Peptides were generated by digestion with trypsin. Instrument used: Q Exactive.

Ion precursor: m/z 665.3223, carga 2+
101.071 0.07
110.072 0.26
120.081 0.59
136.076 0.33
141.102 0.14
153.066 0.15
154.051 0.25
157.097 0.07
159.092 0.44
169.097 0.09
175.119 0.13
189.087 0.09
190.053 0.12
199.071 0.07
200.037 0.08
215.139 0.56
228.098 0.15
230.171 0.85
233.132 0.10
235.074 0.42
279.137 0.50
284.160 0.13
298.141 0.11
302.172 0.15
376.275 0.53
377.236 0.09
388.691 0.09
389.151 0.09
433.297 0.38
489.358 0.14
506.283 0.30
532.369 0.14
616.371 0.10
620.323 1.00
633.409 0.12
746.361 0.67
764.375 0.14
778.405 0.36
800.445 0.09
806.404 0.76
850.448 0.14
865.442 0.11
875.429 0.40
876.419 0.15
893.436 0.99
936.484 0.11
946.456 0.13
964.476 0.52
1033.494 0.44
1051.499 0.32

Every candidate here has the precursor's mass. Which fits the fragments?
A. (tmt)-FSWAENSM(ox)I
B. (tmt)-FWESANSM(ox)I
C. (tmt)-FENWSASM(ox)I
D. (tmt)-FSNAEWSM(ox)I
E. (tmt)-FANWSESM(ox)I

Chosen: C ((tmt)-FENWSASM(ox)I). b and y ions matched: 4 for A, 4 for B, 8 for C, 5 for D and 4 for E.

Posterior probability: 99%
Marked peaks: [(620.323, "b3"), (893.436, "b5"), (230.171, "tag ion"), (806.404, "b4"), (120.081, "imm. F"), (215.139, "y2-CH4SO"), (964.476, "b6"), (279.137, "y2"), (1033.494, "b7-H2O"), (159.092, "imm. W"), (235.074, "internal SM(ox)"), (875.429, "b5-H2O"), (778.405, "a4"), (1051.499, "b7"), (506.283, "b2"), (302.172, "y3-CH4SO"), (876.419, "b5-NH3"), (946.456, "b6-H2O"), (936.484, "a6"), (865.442, "a5"), (377.236, "b1")]